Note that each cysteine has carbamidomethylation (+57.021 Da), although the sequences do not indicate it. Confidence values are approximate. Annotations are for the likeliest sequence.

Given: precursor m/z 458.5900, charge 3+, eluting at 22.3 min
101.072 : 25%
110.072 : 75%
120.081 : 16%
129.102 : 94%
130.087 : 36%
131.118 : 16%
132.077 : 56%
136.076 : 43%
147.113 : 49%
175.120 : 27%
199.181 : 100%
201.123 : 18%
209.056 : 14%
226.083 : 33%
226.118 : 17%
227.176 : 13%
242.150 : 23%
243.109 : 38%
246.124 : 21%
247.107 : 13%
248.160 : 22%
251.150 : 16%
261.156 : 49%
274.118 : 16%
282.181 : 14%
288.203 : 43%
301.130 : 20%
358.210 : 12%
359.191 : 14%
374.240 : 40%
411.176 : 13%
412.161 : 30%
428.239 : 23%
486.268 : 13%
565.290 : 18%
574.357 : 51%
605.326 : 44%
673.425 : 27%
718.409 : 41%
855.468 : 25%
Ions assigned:
  147.11 y1
  248.16 y2
  605.33 y5
  718.41 y6
  855.47 y7
  428.24 y7++
  227.18 b2
  129.10 y1-H2O
  130.09 y1-NH3
  358.21 y3-H2O
  359.19 y3-NH3
  486.27 y4-H2O
  565.29 y9-NH3++
  199.18 a2
  242.15 int. IQ
  251.15 int. HL
  301.13 int. YH
  101.07 Imm-Q
  110.07 Imm-H
  136.08 Imm-Y
Proposed peptide: LIQYHLTQQTK isolated at M+1, good, 90%
PTMs: none
Elemental formula: C62H101N17O18
Theoretical neutral mass: 1371.7510 Da
Bonds covered: 6 of 10
From protein: A-kinase anchor protein 4 (AKAP4, Q5JQC9)
Residues: 551-561
Species: Homo sapiens
Residues whose order the peaks leave open: Q3-Y4, T7-Q9

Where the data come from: In terms of species, the sample is from Homo sapiens. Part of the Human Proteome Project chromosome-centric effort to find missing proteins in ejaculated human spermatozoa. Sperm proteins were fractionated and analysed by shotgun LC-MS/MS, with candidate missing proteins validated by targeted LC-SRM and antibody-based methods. Conditions of this sample: material: ejaculated spermatozoa. The peptides come from proteins digested with trypsin. Note that fragmentation was by HCD.